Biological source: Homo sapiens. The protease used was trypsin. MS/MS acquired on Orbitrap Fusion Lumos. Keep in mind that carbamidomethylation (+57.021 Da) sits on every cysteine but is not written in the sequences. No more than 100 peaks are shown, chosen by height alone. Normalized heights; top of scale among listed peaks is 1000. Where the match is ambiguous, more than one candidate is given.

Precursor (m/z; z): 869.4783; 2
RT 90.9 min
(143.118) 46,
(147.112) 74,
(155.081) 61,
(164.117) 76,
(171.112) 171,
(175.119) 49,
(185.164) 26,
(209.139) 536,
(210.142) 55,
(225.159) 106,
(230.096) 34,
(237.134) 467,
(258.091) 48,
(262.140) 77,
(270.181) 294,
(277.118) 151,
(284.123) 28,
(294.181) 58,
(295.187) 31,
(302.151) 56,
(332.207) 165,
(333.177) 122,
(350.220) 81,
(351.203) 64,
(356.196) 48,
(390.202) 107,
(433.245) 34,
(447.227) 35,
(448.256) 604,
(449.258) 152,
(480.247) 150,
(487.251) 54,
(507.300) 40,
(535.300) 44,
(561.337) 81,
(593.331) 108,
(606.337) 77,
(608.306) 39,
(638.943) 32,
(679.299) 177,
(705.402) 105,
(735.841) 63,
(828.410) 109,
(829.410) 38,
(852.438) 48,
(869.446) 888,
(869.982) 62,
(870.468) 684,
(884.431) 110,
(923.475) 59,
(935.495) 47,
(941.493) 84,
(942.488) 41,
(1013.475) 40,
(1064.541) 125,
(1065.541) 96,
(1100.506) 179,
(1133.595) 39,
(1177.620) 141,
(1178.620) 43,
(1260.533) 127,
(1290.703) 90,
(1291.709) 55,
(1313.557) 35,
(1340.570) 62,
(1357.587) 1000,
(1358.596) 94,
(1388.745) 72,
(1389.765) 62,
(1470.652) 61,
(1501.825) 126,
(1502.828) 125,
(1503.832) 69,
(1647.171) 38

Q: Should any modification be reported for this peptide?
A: No, none.

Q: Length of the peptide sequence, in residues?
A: Length: 17 residues.

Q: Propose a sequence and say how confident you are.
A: {"HVIGGAAVTEEIIPGFK": 0.99}

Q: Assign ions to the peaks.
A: 147.112 is y1, 294.181 is y2, 351.203 is y3, 448.256 is y4, 561.337 is y5, 1388.745 is y14, 1501.825 is y15, 237.134 is b2, 350.220 is b3, 535.300 is b6, 606.337 is b7, 705.402 is b8, 935.495 is b10, 1064.541 is b11, 1177.620 is b12, 1290.703 is b13, 593.331 is y11-18^2, 332.207 is b3-18, 209.139 is a2, 507.300 is a6, 155.081 is int(PG), 302.151 is int(PGF), 210.142 is a2 M+1, 449.258 is y4 M+1, 1065.541 is b11 M+1, 1178.620 is b12 M+1, 1291.709 is b13 M+1, 1502.828 is y15 M+1, 1503.832 is y15 M+2
Apparently also in the isolation window: VAVLPCSESTTCLFR, 2+, precursor 870.43. Ions: 171.112 is b2, 175.119 is y1, 270.181 is b3, 884.431 is y7, 1013.475 is y8, 1100.506 is y9, 1260.533 is y10, 1357.587 is y11